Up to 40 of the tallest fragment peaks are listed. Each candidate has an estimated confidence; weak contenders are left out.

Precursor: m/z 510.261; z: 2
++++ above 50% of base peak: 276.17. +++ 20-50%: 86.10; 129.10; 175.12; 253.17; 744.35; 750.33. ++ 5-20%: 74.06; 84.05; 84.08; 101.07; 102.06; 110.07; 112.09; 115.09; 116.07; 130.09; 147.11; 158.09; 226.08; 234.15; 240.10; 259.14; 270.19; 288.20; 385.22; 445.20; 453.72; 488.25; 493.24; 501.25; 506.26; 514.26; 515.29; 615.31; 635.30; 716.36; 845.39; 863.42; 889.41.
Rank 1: LRDETETR (confident, 99%)
PTMs: none
Monoisotopic mass: 1018.5043 Da
Matched intensity: 75%
Protein: K Homology domain-containing protein (vgln-1, Q17832)
Location: 590-597
Neutral mass: 1018.507 Da
Residues the ladder does not order: none
Labelled peaks:
ion	m/z
T immonium	74.06
E-H2O immonium	84.05
L/I immonium	86.10
E immonium	102.06
R-NH3 immonium	112.09
y1-NH3	158.09
y1	175.12
b2-NH3	253.17
y2-NH3	259.14
b2	270.19
y2	276.17
b3	385.22
y7-NH3 2+	445.20
y7 2+	453.72
y4-H2O	488.25
prec-H2O 2+	501.25
y4	506.26
b4	514.26
b5	615.31
y5	635.30
a6	716.36
b6	744.35
y6	750.33
b7	845.39
y7-NH3	889.41

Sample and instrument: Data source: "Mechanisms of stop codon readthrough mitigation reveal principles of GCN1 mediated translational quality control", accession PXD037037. The study covers Caenorhabditis elegans and Homo sapiens. Peptides were generated by digestion with trypsin. MS2 spectra: HCD, acquired on Q Exactive HF.